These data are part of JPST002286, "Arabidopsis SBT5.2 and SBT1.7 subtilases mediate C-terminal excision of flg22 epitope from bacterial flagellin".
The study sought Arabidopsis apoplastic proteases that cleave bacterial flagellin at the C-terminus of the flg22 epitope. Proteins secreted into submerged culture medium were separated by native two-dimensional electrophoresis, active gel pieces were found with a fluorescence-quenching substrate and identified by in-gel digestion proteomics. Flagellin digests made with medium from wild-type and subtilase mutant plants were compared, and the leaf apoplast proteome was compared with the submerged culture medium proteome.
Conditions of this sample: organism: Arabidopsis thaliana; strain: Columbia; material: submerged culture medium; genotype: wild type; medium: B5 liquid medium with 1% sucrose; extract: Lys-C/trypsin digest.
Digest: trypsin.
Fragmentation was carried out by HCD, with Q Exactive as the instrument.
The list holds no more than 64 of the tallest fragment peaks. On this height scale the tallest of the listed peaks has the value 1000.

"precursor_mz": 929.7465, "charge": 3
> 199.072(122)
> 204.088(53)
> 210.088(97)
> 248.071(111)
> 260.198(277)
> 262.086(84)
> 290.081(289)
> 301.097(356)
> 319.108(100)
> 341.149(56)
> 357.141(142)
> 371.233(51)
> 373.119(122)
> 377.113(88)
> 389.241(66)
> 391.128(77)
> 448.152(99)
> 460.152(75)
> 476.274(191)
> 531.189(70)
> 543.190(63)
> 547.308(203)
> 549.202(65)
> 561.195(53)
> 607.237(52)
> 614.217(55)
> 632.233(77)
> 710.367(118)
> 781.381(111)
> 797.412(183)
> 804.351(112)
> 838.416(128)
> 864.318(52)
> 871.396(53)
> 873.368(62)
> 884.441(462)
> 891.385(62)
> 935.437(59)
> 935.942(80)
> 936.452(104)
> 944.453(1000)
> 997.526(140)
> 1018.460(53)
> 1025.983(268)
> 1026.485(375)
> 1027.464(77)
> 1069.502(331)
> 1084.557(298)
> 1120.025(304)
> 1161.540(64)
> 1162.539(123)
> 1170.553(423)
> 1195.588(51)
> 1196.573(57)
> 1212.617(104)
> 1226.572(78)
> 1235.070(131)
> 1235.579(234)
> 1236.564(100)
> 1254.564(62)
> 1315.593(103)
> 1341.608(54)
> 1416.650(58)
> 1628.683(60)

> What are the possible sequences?
ASC[+57.0215]ETTSYPDRC[+57.0215]FQSLSSYASEIK (confidence 99%)

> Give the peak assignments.
  944.453 y16²⁺
  884.441 y8
  1170.553 y20²⁺
  1026.485 y17²⁺+i
  301.097 b3-H2O
  1069.502 y18²⁺
  1120.025 y19²⁺
  1084.557 y10
  290.081 int C[+57.0215]E
  260.198 y2
  1025.983 y17²⁺
  1235.579 y21²⁺+i
  547.308 y5
  476.274 y4
  797.412 y7
  997.526 y9
  1235.070 y21²⁺
  838.416 y14²⁺
  373.119 int C[+57.0215]ET-H2O
  804.351 int PDRC[+57.0215]FQ
  248.071 int SC[+57.0215]
  1212.617 y11
  936.452 y16-NH3²⁺+i
  319.108 b3
  448.152 b4
  377.113 int SC[+57.0215]E
  262.086 int C[+57.0215]E-CO
  935.942 y16-NH3²⁺
  391.128 int C[+57.0215]ET
  632.233 b6-H2O
  531.189 b5-H2O
  389.241 y3
  549.202 b5
  1161.540 y20-H2O²⁺
  1195.588 y11-NH3
  371.233 y3-H2O

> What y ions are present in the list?
y2, y3, y4, y5, y7, y8, y9, y10, y11, y14, y16, y17, y18, y19, y20 and y21.

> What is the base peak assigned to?
m/z 944.453 = y16²⁺; the last 16 residues (PDRCFQSLSSYASEIK), charge 2+.

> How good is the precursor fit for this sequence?
Since the calculated m/z is 929.7461, the error works out to +0.5 ppm.

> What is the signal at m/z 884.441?
mz=884.441; ion=y8; description=the last 8 residues (SSYASEIK), charge 1+